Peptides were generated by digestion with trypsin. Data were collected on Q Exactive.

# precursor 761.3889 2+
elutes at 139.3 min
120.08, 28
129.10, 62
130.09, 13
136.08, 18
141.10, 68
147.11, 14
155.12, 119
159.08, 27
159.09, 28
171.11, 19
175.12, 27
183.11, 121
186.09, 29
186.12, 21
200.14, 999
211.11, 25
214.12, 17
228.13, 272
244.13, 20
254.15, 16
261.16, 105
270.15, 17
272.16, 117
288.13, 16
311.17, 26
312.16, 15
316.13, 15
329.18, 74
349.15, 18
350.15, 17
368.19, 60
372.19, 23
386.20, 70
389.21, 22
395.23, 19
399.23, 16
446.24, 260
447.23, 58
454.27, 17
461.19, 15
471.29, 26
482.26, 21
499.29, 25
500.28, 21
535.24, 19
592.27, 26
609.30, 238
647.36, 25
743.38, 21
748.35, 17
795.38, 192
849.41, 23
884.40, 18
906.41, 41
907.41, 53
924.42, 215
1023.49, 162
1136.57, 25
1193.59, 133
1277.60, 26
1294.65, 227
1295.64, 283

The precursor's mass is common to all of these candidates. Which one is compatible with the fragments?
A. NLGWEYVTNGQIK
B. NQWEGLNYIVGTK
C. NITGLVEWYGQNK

Answer: C
Totals of matched b and y ions: 3 for A, 2 for B and 15 for C.

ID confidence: confident
Ion assignments:
* 129.10 = y1-H2O
* 130.09 = y1-NH3
* 136.08 = imm. Y
* 147.11 = y1
* 159.08 = internal TG
* 159.09 = imm. W
* 171.11 = internal GL
* 186.09 = internal GQ
* 200.14 = a2
* 211.11 = b2-NH3
* 228.13 = b2
* 244.13 = y2-NH3
* 254.15 = internal ITG-H2O
* 261.16 = y2
* 272.16 = internal ITG
* 288.13 = internal EW-CO
* 311.17 = b3-H2O
* 312.16 = b3-NH3
* 316.13 = internal EW
* 329.18 = b3
* 349.15 = internal YGQ
* 350.15 = internal WY
* 368.19 = b4-H2O
* 372.19 = y3-NH3
* 386.20 = b4
* 389.21 = y3
* 399.23 = internal GLVE
* 446.24 = y4
* 471.29 = a5
* 482.26 = b5-NH3
* 499.29 = b5
* 592.27 = y5-NH3
* 609.30 = y5
* 795.38 = y6
* 906.41 = y7-H2O
* 907.41 = y7-NH3
* 924.42 = y7
* 1023.49 = y8
* 1136.57 = y9
* 1193.59 = y10
* 1294.65 = y11